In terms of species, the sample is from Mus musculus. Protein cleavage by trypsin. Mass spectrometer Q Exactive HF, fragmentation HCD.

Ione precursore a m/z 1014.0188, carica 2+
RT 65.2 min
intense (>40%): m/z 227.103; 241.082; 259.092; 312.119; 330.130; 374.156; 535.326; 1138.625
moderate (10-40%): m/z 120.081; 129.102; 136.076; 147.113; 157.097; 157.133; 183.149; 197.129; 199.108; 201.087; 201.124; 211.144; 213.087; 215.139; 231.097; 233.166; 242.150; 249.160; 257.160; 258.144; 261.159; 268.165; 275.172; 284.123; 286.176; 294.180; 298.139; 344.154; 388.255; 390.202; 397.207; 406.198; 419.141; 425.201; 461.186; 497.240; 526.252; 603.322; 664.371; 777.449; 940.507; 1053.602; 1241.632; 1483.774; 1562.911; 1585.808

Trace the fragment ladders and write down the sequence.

The 2+ precursor at m/z 1014.0188 corresponds to a neutral mass of 2026.023 Da.

From a start of water plus a proton (19.018), the y ions read from the C-terminal end:
y1 147.113: +128.095 = K
y2 275.172: +128.059 = Q
y3 388.255: +113.083 = L/I
y4 535.326: +147.071 = F
y5 664.371: +129.045 = E
y6 777.449: +113.078 = L/I
y7 940.507: +163.058 = Y
y8 1053.602: +113.095 = L/I
y? 1483.774: +430.172 = a gap, left open
From: last y ion; to: whole peptide (MH+); difference: 543.26 = a gap, left open

The b ions, taken from the N-terminus, build up from a proton (1.007):
b2 259.092: +258.085 = tentatively E + E
b3 330.130: +71.038 = A

From b 330.130, y 1483.774 and the neutral mass: 214.13 = possibly L/I + T (order not shown)

Putting the steps together: [258.085]A[214.13][430.172]LYLEFLQK. This is not a full sequence. I and L are not distinguished.

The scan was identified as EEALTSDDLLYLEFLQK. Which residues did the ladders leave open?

EE weighs 258.085, for the gap of 258.085.
LT weighs 214.132, for the gap of 214.13.
SDDL weighs 430.170, for the gap of 430.172.
The peptide's calculated mass is 2026.015 Da.

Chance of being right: 0.99
Matched peaks:
b2: 259.09
b3: 330.13
b3-H2O: 312.12
y4: 535.33
b2-H2O: 241.08
F immonium: 120.08
a2: 231.10
y6: 777.45
y7: 940.51
y5: 664.37
y2-NH3: 258.14
y3: 388.26
internal LT: 215.14
b5-H2O: 526.25
y1-H2O: 129.10
y2: 275.17
internal LQ: 242.15
y2-H2O: 257.16
y1: 147.11
internal LT-H2O: 197.13
Y immonium: 136.08
internal LEF: 390.20
internal TSDD: 419.14
internal ALT-H2O: 268.17
y8: 1053.60
y12: 1483.77
internal ALT: 286.18
internal YLE: 406.20
internal FL: 261.16
b4-H2O: 425.20
internal EA: 201.09
internal FL-CO: 233.17